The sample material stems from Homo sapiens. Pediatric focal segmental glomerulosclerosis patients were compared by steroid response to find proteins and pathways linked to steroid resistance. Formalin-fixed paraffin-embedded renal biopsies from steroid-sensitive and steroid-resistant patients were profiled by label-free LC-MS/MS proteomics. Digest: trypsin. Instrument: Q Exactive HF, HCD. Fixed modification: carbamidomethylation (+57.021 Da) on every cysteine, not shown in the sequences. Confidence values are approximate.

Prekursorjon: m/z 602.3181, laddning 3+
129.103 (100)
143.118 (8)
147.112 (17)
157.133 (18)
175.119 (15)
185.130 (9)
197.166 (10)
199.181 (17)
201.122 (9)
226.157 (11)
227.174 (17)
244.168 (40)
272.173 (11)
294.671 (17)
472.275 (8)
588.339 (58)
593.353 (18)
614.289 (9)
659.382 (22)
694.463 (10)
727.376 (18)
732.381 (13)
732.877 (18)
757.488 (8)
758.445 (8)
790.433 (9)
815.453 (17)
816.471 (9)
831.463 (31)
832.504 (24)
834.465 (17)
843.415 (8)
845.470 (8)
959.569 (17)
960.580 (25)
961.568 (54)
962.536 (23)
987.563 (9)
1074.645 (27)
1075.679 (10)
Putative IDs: {"AINPENGFFGVAPGTSVK": 0.90}
PTMs: none | Elemental formula: C82H125N21O25 | Precursor error: +9.4 ppm | Share of listed intensity explained: 38% | Backbone bonds with an ion: 7 of 17 | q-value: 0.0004 | From protein: Phosphoenolpyruvate carboxykinase, cytosolic [GTP] (PCK1, P35558) | Order taken from the database: A1-I2, N3-F8, P13-V17
Marked peaks:
y1-H2O	129.103
y1	147.112
a2	157.133
b2	185.130
y6^2	294.671
y6	588.339
y7	659.382
y8	758.445
y9	815.453
b8	843.415
y10	962.536